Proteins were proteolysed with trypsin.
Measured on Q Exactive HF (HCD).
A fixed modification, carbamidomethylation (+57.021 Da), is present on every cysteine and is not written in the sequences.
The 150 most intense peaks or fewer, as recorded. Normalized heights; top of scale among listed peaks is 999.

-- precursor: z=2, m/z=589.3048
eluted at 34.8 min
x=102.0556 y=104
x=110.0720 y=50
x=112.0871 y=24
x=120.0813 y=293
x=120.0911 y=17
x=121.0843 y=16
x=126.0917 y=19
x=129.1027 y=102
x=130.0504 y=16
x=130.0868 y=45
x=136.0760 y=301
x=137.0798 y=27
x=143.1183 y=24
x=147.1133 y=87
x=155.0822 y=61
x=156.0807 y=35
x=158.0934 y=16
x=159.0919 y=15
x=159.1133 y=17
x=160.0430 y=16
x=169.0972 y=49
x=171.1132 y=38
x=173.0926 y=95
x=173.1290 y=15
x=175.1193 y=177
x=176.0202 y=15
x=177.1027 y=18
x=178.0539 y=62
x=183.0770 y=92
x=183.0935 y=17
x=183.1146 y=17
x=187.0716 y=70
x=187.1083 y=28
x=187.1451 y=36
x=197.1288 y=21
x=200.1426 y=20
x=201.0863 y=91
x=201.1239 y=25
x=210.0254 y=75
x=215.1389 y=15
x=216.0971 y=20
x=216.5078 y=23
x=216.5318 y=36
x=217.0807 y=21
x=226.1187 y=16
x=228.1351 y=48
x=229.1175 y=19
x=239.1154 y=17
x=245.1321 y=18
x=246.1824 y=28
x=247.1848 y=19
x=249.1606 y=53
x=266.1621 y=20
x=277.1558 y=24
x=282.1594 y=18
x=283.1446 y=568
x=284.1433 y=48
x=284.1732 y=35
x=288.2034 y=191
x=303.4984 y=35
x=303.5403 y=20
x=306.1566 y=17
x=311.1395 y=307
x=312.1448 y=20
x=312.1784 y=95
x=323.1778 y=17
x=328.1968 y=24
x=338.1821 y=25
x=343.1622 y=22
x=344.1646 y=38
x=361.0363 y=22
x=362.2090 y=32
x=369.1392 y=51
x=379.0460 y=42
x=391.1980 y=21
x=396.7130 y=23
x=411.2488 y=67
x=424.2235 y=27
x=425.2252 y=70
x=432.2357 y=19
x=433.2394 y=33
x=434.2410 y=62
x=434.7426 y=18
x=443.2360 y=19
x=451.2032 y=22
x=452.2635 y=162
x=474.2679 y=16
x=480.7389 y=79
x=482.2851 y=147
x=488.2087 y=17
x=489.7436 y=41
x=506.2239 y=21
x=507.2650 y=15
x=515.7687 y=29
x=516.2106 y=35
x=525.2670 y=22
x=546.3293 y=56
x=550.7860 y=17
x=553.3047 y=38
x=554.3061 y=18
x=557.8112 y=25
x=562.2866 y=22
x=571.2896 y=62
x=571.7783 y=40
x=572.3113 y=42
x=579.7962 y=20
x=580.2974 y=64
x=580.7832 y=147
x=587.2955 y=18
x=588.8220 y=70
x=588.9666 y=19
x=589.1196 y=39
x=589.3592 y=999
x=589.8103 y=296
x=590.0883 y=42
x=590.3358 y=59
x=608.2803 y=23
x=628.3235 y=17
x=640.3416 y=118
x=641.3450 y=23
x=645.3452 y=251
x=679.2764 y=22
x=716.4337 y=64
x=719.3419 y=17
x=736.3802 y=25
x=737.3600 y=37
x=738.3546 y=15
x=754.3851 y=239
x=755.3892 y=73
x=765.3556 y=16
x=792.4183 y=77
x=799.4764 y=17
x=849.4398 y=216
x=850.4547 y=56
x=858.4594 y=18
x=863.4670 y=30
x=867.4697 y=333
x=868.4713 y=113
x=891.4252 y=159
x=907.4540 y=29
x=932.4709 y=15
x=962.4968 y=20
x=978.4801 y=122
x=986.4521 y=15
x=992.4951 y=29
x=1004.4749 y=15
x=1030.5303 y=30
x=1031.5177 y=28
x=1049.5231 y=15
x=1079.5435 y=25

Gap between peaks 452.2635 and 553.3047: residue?
That is a gap of 101.0412, so it matches threonine (T) (residue mass 101.0477).

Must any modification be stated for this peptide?
No, none.

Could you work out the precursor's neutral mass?
1176.595 Da = 2 × (m/z − 1.00728).

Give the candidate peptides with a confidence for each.
FYLNSTPAHK (prob. 0.99)

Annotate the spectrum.
y1 = 147.11, y2 = 284.17, y4 = 452.26, y5 = 553.30, y5(2+) = 277.16, y6 = 640.34, y7 = 754.39, y8 = 867.47, y8(2+) = 434.24, y9 = 1030.53, y9(2+) = 515.77, b2 = 311.14, b3 = 424.22, y1-H2O = 129.10, y1-NH3 = 130.09, y2-H2O = 266.16, y3-NH3 = 338.18, y7-H2O = 736.38, y7-NH3 = 737.36, y8-NH3 = 850.45, y9-NH3(2+) = 507.27, b5-NH3 = 608.28, a2 = 283.14, precursor-H2O(2+) = 580.30, precursor-NH3(2+) = 580.78, internal PA = 169.10, internal LN = 228.14, internal PAH = 306.16, internal YLN = 391.20, H immonium = 110.07, F immonium = 120.08, Y immonium = 136.08, F immonium isotope = 121.08, Y immonium isotope = 137.08, b2 isotope = 312.14, y8(2+) isotope = 434.74, y5 isotope = 554.31, y6 isotope = 641.35, y7 isotope = 755.39, y8 isotope = 868.47

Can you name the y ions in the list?
y1, y2, y4, y5, y6, y7, y8 and y9.

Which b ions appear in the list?
b2 and b3.

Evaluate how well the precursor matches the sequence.
The deviation from the calculated m/z of 589.3037 is +1.9 ppm.

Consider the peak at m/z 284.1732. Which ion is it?
m/z 284.1732 is assigned as y2, that is, the last 2 residues (HK), charge 1+.